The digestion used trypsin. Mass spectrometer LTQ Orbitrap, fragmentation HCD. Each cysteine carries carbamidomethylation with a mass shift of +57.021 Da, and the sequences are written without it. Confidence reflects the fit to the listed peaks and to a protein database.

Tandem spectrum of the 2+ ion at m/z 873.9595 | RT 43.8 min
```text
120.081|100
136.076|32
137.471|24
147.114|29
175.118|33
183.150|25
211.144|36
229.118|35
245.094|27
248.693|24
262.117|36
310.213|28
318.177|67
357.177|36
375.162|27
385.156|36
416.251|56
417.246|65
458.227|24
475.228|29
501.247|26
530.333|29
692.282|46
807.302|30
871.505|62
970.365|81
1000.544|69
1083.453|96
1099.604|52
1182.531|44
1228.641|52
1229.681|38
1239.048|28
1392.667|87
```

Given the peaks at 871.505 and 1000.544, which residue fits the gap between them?
The spacing of 129.039 matches glutamate (E), whose residue mass is 129.043.

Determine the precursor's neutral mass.
The m/z less the proton mass (1.00728), all multiplied by 2, is 1745.904 Da.

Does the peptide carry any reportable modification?
No, none.

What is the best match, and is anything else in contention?
FNGTVEVEGGNLIVNGK, probability 99%

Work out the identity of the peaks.
147.11  y1
318.18  y3
417.25  y4
530.33  y5
871.51  y9
1000.54  y10
1099.60  y11
1228.64  y12
262.12  b2
245.09  b2-NH3
501.25  b5-H2O
229.12  VE internal
120.08  imm F

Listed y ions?
y1, y3, y4, y5, y9, y10, y11 and y12.